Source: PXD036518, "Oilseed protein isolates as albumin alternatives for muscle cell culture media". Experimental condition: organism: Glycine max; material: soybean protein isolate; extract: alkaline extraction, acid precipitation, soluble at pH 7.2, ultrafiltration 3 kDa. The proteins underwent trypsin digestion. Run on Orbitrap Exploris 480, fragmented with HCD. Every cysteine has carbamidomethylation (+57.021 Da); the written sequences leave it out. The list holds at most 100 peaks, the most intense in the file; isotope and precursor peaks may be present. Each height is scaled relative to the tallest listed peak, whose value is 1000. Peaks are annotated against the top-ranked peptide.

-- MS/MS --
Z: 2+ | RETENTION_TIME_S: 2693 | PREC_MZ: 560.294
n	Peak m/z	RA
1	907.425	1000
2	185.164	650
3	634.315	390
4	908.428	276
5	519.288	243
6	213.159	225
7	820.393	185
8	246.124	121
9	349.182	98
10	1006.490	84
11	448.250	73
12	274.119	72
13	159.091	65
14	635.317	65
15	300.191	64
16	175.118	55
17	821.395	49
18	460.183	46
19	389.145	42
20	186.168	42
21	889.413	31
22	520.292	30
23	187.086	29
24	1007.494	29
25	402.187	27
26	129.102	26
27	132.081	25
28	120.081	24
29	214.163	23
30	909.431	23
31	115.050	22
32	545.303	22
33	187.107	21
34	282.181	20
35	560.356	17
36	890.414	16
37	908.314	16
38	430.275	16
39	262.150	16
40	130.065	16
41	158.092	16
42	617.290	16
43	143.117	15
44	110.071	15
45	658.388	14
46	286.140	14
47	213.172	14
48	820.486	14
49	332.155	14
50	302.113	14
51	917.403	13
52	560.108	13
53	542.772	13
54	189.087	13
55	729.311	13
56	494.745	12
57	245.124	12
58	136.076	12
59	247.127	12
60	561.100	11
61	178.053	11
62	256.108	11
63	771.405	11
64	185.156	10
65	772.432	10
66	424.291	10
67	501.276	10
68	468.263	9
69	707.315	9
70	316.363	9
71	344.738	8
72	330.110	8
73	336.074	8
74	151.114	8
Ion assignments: 175.118 = y1, 262.150 = y2, 349.182 = y3, 448.250 = y4, 519.288 = y5, 634.315 = y6, 820.393 = y7, 907.425 = y8, 1006.490 = y9, 213.159 = b2, 300.191 = b3, 771.405 = b7, 158.092 = y1-17, 245.124 = y2-17, 332.155 = y3-17, 501.276 = y5-18, 617.290 = y6-17, 402.187 = y7-17^2+, 889.413 = y8-18, 494.745 = y9-18^2+, 282.181 = b3-18, 468.263 = b4-18, 185.164 = a2, 187.107 = internal VS, 246.124 = internal SW-28, 256.108 = internal SW-18, 274.119 = internal SW, 286.140 = internal DAV, 302.113 = internal WD, 389.145 = internal SWD, 460.183 = internal SWDA, 159.091 = imm(W), 186.168 = a2 13C, 214.163 = b2 13C, 247.127 = internal SW-28 13C, 520.292 = y5 13C, 635.317 = y6 13C, 821.395 = y7 13C, 890.414 = y8-18 13C, 908.428 = y8 13C, 909.431 = y8 13C2, 1007.494 = y9 13C
Match: LVSWDAVSSR
Confidence: secure
Elemental formula: C49H78N14O16
Matched intensity: 90%
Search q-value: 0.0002
Precursor neutral mass: 1118.573 Da
Stretches of unproven order: none